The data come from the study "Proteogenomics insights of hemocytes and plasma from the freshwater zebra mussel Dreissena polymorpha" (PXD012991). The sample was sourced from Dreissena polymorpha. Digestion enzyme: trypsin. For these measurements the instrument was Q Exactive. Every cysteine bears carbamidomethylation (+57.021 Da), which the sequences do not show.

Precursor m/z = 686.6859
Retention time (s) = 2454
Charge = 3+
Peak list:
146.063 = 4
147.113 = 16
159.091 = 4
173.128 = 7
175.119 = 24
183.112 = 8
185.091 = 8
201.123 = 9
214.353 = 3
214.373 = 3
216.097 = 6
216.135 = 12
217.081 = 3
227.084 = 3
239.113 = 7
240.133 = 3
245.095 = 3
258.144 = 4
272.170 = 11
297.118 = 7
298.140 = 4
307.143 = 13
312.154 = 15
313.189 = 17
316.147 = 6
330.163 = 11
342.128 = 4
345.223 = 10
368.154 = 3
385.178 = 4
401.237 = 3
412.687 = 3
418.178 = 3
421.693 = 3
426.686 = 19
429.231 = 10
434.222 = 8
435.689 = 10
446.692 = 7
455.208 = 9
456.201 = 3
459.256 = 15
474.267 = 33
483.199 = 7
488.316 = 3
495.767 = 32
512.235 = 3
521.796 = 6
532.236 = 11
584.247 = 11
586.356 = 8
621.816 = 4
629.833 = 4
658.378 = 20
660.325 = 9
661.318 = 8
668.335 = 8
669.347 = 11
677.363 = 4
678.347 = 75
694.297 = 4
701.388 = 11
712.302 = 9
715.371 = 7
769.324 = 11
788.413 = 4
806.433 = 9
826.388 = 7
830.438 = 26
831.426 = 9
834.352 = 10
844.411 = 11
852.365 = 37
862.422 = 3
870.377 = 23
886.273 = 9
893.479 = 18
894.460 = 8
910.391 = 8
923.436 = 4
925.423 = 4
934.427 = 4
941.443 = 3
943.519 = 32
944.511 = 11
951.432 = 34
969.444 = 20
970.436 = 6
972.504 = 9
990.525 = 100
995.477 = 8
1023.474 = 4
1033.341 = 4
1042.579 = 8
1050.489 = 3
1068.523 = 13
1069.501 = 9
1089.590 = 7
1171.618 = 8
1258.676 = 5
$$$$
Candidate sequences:
1. (+42.01)-MATHTQGTVVPSKPFSAEK [99%]
Molecular formula: C90H144N24O29S
Precursor error: +5.2 ppm
Bonds covered: 13 of 18
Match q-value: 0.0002
Observed mass: 2057.036 Da
Annotated peaks: y1 147.113, y4 434.222, y6 678.347, y7 806.433, y8 893.479, y9 990.525, y9^2 495.767, y10 1089.590, y15^2 788.413, b2 245.095, b4 483.199, b5 584.247, b6 712.302, b7 769.324, b8 870.377, b8^2 435.689, b9 969.444, b10 1068.523, y2-H2O 258.144, y3-NH3 330.163, y6-H2O 660.325, y6-NH3 661.318, y9-H2O 972.504, y11-NH3 1171.618, b2-H2O 227.084, b6-H2O 694.297, b8-H2O 852.365, b8-H2O^2 426.686, b9-H2O 951.432, b10-H2O 1050.489, a1 146.063, a4 455.208, a9 941.443, int(TV-CO) 173.128, int(TV-H2O) 183.112, int(PS) 185.091, int(TV) 201.123, int(SK) 216.135, int(TH) 239.113, int(PSK) 313.189, int(PFSAE) 532.236